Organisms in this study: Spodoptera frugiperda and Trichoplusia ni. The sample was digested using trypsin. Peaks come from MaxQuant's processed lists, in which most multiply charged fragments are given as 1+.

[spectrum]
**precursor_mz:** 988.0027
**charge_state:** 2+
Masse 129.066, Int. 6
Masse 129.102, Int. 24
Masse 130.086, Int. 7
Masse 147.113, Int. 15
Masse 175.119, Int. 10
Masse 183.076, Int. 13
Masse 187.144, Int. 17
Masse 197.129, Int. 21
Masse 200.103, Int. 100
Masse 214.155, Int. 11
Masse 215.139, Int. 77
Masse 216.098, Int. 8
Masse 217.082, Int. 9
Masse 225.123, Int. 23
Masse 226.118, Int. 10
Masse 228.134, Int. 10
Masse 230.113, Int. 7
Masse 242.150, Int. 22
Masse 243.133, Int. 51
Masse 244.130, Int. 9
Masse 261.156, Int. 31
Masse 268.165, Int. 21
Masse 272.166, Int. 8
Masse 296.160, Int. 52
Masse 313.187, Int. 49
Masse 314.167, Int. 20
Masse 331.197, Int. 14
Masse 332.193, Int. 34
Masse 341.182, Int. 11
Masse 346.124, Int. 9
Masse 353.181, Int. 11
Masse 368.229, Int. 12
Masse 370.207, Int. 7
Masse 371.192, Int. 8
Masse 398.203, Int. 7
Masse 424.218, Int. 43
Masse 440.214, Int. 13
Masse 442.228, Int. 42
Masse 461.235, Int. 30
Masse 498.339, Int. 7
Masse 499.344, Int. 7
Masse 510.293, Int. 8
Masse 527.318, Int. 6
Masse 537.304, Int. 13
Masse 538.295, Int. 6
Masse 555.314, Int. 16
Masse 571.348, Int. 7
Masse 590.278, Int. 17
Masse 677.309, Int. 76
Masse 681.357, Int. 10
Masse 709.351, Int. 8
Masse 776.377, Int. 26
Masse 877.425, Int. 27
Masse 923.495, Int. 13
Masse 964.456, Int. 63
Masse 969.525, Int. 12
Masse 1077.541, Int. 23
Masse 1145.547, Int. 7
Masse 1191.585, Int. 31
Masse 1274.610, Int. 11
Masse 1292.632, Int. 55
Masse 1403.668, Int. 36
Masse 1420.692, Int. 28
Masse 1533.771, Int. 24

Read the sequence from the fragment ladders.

Converting the precursor at m/z 988.0027 (2+) to neutral mass gives 1973.991 Da.

Reading from the C-terminal end, the y series starts at water plus a proton (19.018):
y1 147.113: +128.095 = K
y2 261.156: +114.043 = N
y3 332.193: +71.037 = A
y4 461.235: +129.042 = E
y5 590.278: +129.043 = E
y6 677.309: +87.031 = S
y7 776.377: +99.068 = V
y8 877.425: +101.048 = T
y9 964.456: +87.031 = S
y10 1077.541: +113.085 = L/I
y11 1191.585: +114.044 = N
y12 1292.632: +101.047 = T
y13 1420.692: +128.060 = Q
y14 1533.771: +113.079 = L/I
From: last y ion; to: whole peptide (MH+); difference: 441.23 = a stretch of undetermined residues

For the b series, read from the N-terminus and start from a proton (1.007):
b2 243.133: +242.126 = a gap consistent with E + L/I, or K + N
b4 442.228: +199.095 = a gap consistent with A + Q
b5 555.314: +113.086 = L/I

The steps fix [242.126][199.095]LQTNLSTVSEEANK, where a mass stands for residues that they leave open. Leu and Ile weigh the same, so both are written L.

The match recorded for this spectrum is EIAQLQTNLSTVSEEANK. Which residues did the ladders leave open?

242.126: EI, 242.127 by calculation
199.095: AQ, 199.096 by calculation
The peptide's calculated mass is 1973.991 Da.

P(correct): 0.99
Matched peaks: 200.103 is int. AQ, 215.139 is a2, 677.309 is y6, 964.456 is y9, 1292.632 is y12, 296.160 is b3-H2O, 243.133 is b2, 313.187 is int. IAQ, 424.218 is b4-H2O, 442.228 is b4, 1403.668 is y13-NH3, 332.193 is y3, 1191.585 is y11, 261.156 is y2, 461.235 is y4, 1420.692 is y13, 877.425 is y8, 776.377 is y7, 129.102 is y1-H2O, 1533.771 is y14, 225.123 is b2-H2O, 1077.541 is y10, 242.150 is int. QL, 590.278 is y5, 555.314 is b5, 147.113 is y1, 537.304 is b5-H2O, 1274.610 is y12-H2O, 214.155 is int. QL-CO, 228.134 is int. NL, 244.130 is y2-NH3, 346.124 is int. SEE, 217.082 is int. SE, 216.098 is int. TN, 370.207 is int. QLQ, 130.086 is y1-NH3, 230.113 is int. QT, 527.318 is a5